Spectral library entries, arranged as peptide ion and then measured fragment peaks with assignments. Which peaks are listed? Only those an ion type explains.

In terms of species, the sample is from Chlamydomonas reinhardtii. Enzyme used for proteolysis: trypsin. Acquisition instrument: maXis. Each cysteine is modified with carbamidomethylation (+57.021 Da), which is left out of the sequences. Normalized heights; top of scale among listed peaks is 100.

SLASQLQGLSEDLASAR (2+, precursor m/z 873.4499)
173.128 <66> [a2]
175.120 <24> [y1]
201.123 <91> [b2]
330.167 <22> [LSE internal]
487.251 <44> [b5]
517.307 <32> [y5]
632.326 <23> [y6]
694.352 <24> [y13++]
848.416 <27> [y8]
1018.526 <100> [y10]
1129.545 <30> [y11-NH3]
1146.578 <54> [y11]
1259.661 <52> [y12]
Estimated confidence: very high, 99%

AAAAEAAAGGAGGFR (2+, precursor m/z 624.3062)
175.116 <49> [y1]
214.120 <50> [b3]
272.124 <73> [AAE internal]
285.156 <71> [b4]
414.201 <100> [b5]
467.221 <65> [b6-H2O]
564.288 <49> [y6]
621.307 <94> [y7]
692.342 <87> [y8]
834.426 <64> [y10]
Estimated confidence: very high, 99%